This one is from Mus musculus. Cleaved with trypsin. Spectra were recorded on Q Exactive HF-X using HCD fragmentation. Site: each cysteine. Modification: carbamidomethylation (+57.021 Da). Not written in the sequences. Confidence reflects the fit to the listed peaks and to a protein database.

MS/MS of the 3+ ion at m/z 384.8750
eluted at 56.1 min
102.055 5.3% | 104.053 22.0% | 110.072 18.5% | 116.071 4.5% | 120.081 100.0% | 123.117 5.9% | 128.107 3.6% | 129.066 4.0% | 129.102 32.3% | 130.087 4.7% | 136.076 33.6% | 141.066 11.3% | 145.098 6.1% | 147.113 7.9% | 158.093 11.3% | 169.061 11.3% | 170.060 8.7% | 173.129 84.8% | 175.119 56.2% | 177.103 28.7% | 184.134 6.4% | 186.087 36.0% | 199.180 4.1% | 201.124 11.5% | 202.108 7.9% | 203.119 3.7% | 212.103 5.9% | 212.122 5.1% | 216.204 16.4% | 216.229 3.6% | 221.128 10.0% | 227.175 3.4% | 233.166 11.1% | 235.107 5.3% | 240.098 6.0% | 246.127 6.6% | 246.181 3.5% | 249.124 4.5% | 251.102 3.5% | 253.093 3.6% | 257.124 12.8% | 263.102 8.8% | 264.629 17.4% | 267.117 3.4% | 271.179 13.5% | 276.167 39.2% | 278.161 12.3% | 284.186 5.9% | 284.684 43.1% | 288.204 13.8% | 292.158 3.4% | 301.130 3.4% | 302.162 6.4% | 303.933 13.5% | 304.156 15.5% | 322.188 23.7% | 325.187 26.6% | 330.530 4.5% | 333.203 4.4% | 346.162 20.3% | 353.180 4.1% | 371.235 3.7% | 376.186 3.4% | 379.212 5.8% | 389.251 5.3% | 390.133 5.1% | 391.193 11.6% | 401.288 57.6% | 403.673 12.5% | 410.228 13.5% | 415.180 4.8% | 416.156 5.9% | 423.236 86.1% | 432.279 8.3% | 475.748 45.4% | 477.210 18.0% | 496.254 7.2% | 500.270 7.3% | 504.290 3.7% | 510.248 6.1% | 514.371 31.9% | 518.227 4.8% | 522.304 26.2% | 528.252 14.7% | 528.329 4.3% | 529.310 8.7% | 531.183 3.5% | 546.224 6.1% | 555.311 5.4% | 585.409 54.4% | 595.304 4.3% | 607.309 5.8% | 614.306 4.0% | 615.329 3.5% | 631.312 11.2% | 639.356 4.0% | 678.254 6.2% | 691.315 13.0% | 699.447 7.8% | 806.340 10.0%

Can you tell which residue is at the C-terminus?
Arginine, i.e. R.

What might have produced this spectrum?
LKEEMVTFR
Conf.: very high

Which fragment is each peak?
175.119: y1
322.188: y2
423.236: y3
212.122: y3++
522.304: y4
500.270: b4
631.312: b5
158.093: y1-NH3
203.119: y3-H2O++
504.290: y4-H2O
390.133: EEM internal
518.227: KEEM internal
102.055: E immonium
104.053: M immonium
120.081: F immonium